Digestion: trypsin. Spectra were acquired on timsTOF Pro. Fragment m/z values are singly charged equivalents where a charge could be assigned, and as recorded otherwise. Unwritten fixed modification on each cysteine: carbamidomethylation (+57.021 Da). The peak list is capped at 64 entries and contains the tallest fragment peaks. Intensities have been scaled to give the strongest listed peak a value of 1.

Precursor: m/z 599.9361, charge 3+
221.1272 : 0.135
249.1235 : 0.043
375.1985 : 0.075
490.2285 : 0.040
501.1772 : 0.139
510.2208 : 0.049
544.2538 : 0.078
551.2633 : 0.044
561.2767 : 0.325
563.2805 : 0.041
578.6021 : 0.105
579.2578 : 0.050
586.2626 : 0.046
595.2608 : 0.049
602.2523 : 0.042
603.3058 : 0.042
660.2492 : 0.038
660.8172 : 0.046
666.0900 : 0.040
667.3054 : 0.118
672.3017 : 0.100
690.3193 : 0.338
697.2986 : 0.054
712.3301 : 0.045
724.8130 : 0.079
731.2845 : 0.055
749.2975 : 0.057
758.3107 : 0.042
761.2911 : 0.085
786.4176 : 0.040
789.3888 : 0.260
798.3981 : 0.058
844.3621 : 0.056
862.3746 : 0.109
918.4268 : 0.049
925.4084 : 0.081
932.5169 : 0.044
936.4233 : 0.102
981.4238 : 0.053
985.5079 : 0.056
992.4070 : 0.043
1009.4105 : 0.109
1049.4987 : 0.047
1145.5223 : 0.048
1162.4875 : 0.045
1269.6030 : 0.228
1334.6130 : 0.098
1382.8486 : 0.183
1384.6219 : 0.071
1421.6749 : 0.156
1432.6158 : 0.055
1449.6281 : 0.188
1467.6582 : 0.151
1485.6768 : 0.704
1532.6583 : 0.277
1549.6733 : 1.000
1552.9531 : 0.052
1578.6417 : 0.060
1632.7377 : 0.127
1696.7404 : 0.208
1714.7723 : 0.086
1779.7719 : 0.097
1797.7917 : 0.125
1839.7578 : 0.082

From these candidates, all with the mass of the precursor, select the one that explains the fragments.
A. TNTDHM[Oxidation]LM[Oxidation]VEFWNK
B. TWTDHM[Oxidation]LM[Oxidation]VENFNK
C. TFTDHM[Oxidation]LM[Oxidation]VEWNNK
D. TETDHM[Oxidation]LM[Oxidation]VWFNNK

Answer: C, TFTDHM[Oxidation]LM[Oxidation]VEWNNK.

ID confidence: 0.99
Fragment assignments: [(221.1272, "a2+"), (249.1235, "b2+"), (375.1985, "y3+"), (501.1772, "internal-TDHM[Oxidation]"), (544.2538, "y4-NH3+"), (561.2767, "y4+"), (578.6021, "prec-CH4SO+++"), (602.2523, "b5+"), (667.3054, "y10++"), (672.3017, "y5-H2O+"), (690.3193, "y5+"), (724.8130, "y11++"), (731.2845, "b6-H2O+"), (749.2975, "b6+"), (789.3888, "y6+"), (844.3621, "b7-H2O+"), (862.3746, "b7+"), (936.4233, "y7+"), (985.5079, "y8-CH4SO+"), (1009.4105, "b8+"), (1049.4987, "y8+"), (1269.6030, "y10-CH4SO+"), (1384.6219, "y11-CH4SO+"), (1485.6768, "y12-CH4SO+"), (1532.6583, "y12-NH3+"), (1549.6733, "y12+"), (1632.7377, "y13-CH4SO+"), (1696.7404, "y13+"), (1797.7917, "prec+")]